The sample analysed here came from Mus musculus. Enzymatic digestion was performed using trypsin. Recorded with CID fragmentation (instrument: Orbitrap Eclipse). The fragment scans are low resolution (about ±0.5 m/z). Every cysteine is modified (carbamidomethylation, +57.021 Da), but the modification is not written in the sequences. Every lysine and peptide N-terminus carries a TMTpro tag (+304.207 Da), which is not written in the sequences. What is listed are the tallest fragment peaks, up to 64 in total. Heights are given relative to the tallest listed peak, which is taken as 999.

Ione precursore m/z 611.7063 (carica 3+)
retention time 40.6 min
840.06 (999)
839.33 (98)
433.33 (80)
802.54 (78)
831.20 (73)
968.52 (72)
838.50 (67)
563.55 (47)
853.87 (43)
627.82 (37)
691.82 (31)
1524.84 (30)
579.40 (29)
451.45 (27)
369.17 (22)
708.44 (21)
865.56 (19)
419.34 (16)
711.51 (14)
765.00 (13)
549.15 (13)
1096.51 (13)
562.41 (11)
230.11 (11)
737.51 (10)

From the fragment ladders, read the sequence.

Converting the precursor at m/z 611.7063 (3+) to neutral mass gives 1832.097 Da.

y series | from C-terminus | start H2O + H+ (19.018):
y1 451.45: +432.43 = K(+304.21)
y2 579.40: +127.95 = Q
y3 708.44: +129.04 = E
y5 968.52: +260.08 = a gap, perhaps E + M, or F + L/I, or L/I + M(+15.99), or P + Y
y6 1096.51: +127.99 = Q
End of the y ladder to MH+: 736.59 = K(+304.21) with the terminal +304.21

b fragments, read from the N-terminus, starting with one proton (1.007):
b1 737.51: +736.50 = K(+304.21) with the terminal +304.21
b2 865.56: +128.05 = Q

Sequence with mass gaps: KQ[260.08]EQK.

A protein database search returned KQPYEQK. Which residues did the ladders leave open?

260.08 Da is PY, whose residues add up to 260.116.
The whole peptide comes to 1832.098 Da, against 1832.097 measured.

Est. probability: 99%
Ion assignments:
369.17  b1++
433.33  y1-H2O or b2++
451.45  y1
563.55  b4++
579.40  y2
627.82  b5++
691.82  b6++
708.44  y3
737.51  b1
865.56  b2
968.52  y5
1096.51  y6